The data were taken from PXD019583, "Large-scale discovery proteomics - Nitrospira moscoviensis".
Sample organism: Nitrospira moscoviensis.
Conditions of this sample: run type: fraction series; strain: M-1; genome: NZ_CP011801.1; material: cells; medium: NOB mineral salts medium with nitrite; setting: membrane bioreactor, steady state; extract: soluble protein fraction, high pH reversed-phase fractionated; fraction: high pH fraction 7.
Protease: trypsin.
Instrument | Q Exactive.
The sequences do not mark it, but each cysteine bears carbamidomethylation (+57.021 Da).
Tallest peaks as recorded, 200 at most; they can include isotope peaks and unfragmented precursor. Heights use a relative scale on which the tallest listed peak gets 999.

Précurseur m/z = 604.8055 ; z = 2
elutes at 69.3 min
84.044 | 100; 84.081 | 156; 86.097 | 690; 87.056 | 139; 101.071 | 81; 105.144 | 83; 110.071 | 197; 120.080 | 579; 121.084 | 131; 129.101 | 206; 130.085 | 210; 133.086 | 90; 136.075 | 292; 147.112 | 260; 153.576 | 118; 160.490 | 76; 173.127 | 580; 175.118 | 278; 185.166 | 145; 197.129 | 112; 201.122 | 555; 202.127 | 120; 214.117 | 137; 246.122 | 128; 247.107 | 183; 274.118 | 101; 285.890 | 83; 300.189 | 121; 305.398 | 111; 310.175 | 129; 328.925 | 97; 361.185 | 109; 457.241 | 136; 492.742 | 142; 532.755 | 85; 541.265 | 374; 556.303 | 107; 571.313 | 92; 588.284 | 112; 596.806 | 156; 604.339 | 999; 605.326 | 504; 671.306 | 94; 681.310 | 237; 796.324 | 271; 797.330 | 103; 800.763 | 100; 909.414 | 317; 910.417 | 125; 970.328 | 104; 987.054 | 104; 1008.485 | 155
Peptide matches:
* SLVLDFNMNR, probability 90%
PTMs: none
Molecular formula: C52H85N15O16S
Calculated monoisotopic mass: 1207.6019 Da
Precursor mass error: -4.5 ppm
Share of listed intensity explained: 38%
Cleavages seen: 4 of 9
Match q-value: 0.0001
Source protein: Putative NADH-quinone oxidoreductase, subunit G (NITMOv2_0163, A0A0K2G6N0)
Location: 149-158
Precursor neutral mass: 1207.596 Da
Order taken from the database: S1-L2, L4-D5, F6-N9
What each peak is:
  175.118 y1+
  681.310 y5+
  909.414 y7+
  1008.485 y8+
  201.122 b2+
  300.189 b3+
  173.127 a2+
  86.097 immonium L/I
  87.056 immonium N
  120.080 immonium F
  121.084 immonium F 13C
  202.127 b2+ 13C
  910.417 y7+ 13C